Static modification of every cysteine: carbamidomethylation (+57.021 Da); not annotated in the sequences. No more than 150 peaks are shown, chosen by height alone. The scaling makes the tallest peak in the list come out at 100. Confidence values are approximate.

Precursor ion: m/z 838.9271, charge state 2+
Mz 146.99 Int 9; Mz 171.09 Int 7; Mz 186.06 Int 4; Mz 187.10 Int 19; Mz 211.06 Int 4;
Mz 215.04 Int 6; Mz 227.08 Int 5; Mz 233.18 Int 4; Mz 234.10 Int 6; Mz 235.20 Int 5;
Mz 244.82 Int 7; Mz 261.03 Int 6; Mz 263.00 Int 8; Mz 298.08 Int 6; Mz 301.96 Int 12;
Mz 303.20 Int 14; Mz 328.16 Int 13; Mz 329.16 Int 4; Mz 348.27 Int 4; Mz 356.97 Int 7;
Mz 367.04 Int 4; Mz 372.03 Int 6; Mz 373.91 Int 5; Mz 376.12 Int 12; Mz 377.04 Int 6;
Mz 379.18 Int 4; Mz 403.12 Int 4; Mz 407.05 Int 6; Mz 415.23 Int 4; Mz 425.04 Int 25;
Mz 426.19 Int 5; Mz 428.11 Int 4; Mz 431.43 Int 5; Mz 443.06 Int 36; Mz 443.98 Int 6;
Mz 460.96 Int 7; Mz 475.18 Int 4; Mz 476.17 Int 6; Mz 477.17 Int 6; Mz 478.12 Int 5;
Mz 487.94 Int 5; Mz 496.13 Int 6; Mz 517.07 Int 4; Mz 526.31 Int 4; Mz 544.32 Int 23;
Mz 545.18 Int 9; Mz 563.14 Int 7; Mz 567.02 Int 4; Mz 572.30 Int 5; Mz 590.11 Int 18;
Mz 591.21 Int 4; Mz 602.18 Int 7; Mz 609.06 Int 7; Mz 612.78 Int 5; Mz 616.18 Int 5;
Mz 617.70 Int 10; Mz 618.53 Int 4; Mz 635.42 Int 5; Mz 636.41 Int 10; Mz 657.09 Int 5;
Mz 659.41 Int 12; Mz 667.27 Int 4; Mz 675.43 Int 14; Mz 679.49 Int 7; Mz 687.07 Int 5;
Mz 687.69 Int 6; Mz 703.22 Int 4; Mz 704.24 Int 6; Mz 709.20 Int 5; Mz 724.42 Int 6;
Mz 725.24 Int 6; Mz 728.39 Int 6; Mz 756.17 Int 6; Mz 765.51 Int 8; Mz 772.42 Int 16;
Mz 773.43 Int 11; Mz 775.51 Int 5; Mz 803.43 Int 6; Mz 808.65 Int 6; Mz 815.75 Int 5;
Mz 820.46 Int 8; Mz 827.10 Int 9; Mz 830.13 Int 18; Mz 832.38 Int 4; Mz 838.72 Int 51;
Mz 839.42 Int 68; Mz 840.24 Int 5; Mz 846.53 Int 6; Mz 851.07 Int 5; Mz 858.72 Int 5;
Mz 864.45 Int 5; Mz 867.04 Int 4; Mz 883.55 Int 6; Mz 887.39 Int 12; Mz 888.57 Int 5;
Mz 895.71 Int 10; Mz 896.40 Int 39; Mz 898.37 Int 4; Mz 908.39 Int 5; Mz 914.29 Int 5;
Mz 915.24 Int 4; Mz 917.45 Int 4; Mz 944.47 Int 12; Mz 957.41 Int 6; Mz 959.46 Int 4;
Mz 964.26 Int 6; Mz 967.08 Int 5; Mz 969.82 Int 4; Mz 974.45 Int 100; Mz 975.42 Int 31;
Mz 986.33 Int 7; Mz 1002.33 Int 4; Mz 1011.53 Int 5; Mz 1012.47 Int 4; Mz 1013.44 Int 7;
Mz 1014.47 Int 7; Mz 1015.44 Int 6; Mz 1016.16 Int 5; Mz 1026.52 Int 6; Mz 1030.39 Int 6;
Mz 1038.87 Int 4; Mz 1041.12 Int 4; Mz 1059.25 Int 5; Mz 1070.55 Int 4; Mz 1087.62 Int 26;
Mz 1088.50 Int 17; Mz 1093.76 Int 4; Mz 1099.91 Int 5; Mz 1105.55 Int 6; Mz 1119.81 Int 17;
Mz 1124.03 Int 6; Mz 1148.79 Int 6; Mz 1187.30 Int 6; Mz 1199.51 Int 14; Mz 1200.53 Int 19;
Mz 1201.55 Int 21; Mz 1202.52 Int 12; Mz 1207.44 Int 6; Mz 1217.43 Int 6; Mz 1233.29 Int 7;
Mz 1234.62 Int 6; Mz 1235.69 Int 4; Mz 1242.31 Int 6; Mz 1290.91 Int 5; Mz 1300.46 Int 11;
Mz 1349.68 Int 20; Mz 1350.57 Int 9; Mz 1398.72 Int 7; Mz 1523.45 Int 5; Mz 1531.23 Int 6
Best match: (+27.99)-IGEDFISDLDQLRK (prob. 0.80)
Observed mass: 1675.840 Da
Peak annotations: 146.99 y1, 303.20 y2, 544.32 y4, 659.41 y5, 772.42 y6, 974.45 y8, 1087.62 y9, 1234.62 y10, 617.70 y10^2, 1349.68 y11, 328.16 b3, 443.06 b4, 590.11 b5, 703.22 b6, 526.31 y4-H2O, 1070.55 y9-NH3, 425.04 b4-H2O, 572.30 b5-H2O, 171.09 a2, 415.23 a4, 675.43 y11^2 or a6, 887.39 y7 or b8-H2O, 830.13 p-H2O^2, 426.19 b4-H2O 13C, 443.98 b4 13C, 545.18 y4 13C, 591.21 b5 13C, 773.43 y6 13C, 975.42 y8 13C, 1088.50 y9 13C, 1235.69 y10 13C, 1350.57 y11 13C

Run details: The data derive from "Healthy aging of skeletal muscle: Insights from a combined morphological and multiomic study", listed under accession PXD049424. The origin of the sample is Homo sapiens. Protease used: trypsin. Peptides were fragmented with HCD and the spectra were recorded on Orbitrap Fusion Lumos. MS2 resolution: low (0.5 m/z tolerance).